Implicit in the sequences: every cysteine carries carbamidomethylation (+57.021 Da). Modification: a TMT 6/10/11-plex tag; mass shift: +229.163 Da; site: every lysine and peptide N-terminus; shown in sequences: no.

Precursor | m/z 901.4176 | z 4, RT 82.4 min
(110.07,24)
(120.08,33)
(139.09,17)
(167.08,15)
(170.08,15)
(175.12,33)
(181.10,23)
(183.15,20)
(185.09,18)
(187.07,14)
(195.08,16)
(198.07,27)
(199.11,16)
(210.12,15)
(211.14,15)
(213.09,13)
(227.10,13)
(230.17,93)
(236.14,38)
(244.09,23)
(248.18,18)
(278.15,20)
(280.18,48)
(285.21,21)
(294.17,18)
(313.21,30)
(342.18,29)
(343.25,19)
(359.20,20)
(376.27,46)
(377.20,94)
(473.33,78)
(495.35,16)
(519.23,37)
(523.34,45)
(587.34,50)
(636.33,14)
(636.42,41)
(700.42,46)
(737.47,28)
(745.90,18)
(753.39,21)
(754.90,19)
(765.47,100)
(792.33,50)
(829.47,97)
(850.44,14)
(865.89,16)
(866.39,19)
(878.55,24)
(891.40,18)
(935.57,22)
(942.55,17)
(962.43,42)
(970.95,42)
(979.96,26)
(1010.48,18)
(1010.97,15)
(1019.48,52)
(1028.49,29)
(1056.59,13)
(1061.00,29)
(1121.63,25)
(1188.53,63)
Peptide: M(+15.99)PLLELGGETT(+79.97)PPLSTERS(+79.97)PEAVGSECPSR (possible); M(+15.99)PLLELGGET(+79.97)TPPLSTERS(+79.97)PEAVGSECPSR (unlikely); M(+15.99)PLLELGGETT(+79.97)PPLS(+79.97)TERSPEAVGSECPSR (unlikely); M(+15.99)PLLELGGETT(+79.97)PPLST(+79.97)ERSPEAVGSECPSR (unlikely)
The doubt is over which residue is modified.
Source protein: Beta/gamma crystallin domain-containing protein 1 (CRYBG1, Q9Y4K1)
Observed mass: 3601.641 Da
Explained peaks, taking the likeliest candidate: 175.12: y1; 230.17: cleaved tag; 244.09: internal-GGE; 342.18: y3-NH3; 359.20: y3; 377.20: b1; 519.23: y4; 523.34: b3-CH4SO; 587.34: b3; 636.42: b4-CH4SO; 700.42: b4; 765.47: b5-CH4SO; 792.33: y7; 829.47: b5; 865.89: y16-H3PO4 2+; 866.39: y16-H3PO4 2+ isotope; 878.55: b6-CH4SO; 935.57: b7-CH4SO; 942.55: b6; 962.43: y9; 970.95: y18-H3PO4 2+; 1019.48: y19-H3PO4 2+; 1056.59: b8; 1121.63: b9-CH4SO; 1188.53: y11

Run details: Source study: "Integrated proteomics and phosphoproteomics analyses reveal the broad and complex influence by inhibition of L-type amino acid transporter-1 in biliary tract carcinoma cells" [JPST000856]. The sample was prepared from Homo sapiens. Conditions of this sample: strain: HuCCT1; material: biliary tract cancer cells; extract: IMAC phosphopeptide enrichment. The proteins underwent trypsin digestion. The instrument in this experiment was Q Exactive.